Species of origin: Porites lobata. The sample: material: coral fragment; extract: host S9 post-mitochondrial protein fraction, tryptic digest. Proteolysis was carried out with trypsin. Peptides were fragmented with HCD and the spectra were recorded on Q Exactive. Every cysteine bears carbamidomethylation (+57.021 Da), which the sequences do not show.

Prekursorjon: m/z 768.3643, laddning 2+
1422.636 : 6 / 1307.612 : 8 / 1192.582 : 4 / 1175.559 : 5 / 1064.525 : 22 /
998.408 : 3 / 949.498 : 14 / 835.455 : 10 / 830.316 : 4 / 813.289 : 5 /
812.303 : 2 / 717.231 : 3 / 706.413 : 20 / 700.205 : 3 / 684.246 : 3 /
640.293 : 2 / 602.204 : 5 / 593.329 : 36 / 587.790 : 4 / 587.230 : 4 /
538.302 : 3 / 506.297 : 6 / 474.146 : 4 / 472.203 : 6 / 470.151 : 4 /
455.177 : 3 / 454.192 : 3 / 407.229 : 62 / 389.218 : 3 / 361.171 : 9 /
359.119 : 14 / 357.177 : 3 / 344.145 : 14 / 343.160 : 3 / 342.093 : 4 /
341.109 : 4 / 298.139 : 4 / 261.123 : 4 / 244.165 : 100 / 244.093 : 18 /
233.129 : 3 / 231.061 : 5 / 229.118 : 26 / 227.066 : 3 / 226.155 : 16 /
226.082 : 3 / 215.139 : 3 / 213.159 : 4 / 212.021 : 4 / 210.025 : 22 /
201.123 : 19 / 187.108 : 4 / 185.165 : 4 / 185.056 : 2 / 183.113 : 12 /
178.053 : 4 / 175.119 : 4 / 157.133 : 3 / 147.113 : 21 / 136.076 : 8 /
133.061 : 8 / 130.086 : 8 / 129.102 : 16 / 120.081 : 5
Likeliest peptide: LDDQDNEISVYPK [high]
Modifications: none | Theoretical neutral mass: 1534.7151 Da | Precursor error: -0.7 ppm | Cleavages seen: 12 of 12 | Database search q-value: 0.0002 | Order not fixed by the main ion series: none
Peak assignments: 147.113: y1+, 244.165: y2+, 407.229: y3+, 506.297: y4+, 593.329: y5+, 706.413: y6+, 835.455: y7+, 949.498: y8+, 1064.525: y9+, 1192.582: y10+, 1307.612: y11+, 1422.636: y12+, 229.118: b2+, 344.145: b3+, 472.203: b4+, 587.230: b5+, 830.316: b7+, 129.102: y1-H2O+, 130.086: y1-NH3+, 226.155: y2-H2O+, 389.218: y3-H2O+, 1175.559: y10-NH3+, 587.790: y10-H2O++, 454.192: b4-H2O+, 455.177: b4-NH3+, 684.246: b6-NH3+, 812.303: b7-H2O+, 813.289: b7-NH3+, 201.123: a2+, 187.108: internal SV, 231.061: internal DD, 233.129: internal YP-CO, 244.093: internal DQ, 261.123: internal YP, 357.177: internal NEI, 359.119: internal DDQ, 474.146: internal DDQD, 136.076: immonium Y